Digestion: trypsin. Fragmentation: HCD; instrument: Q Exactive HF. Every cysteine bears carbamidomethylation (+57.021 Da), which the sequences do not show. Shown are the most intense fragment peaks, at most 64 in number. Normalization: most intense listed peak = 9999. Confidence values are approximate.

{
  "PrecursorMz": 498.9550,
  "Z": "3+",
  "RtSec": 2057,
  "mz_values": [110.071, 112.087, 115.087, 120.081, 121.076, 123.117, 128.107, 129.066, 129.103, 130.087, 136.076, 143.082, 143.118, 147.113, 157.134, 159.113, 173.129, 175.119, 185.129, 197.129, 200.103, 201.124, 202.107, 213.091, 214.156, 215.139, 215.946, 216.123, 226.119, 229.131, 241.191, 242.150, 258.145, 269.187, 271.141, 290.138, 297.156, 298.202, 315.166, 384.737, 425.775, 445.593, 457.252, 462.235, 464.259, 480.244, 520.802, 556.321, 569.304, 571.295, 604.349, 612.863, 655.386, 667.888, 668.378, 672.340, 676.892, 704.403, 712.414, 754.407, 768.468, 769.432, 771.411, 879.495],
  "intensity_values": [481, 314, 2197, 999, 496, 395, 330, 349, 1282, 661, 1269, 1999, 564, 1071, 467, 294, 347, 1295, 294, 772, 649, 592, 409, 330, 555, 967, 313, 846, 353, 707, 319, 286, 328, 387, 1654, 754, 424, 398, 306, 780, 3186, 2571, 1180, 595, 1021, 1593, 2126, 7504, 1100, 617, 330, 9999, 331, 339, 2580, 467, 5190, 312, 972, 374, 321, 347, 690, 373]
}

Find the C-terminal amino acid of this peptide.
Arginine (R).

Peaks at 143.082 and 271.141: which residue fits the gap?
The gap comes to 128.059. The residue that fits is glutamine (Q), residue mass 128.059.

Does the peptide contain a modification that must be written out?
The answer is no.

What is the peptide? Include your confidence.
AAQLAIRVTNPNAR
Probability correct: 0.99

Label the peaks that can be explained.
112.09 R-NH3 immonium | 115.09 a2 | 143.08 b2 | 157.13 int LA-CO | 173.13 int VT-CO | 175.12 y1 | 185.13 int LA | 200.10 int AQ | 201.12 int VT | 214.16 int QL-CO | 229.13 y4 2+ | 242.15 int QL | 271.14 b3 | 297.16 int VTN-H2O | 315.17 int VTN | 457.25 y4 | 464.26 y8 2+ | 520.80 y9 2+ | 556.32 y10 2+ | 571.30 y5 | 604.35 y11-NH3 2+ | 612.86 y11 2+ | 667.89 y12-H2O 2+ | 668.38 y12-NH3 2+ | 672.34 y6 | 676.89 y12 2+ | 712.41 y13 2+ | 771.41 y7

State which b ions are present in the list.
b2 and b3.

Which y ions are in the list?
y1, y4, y5, y6, y7, y8, y9, y10, y11, y12 and y13.

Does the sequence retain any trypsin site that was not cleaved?
1, located after R7.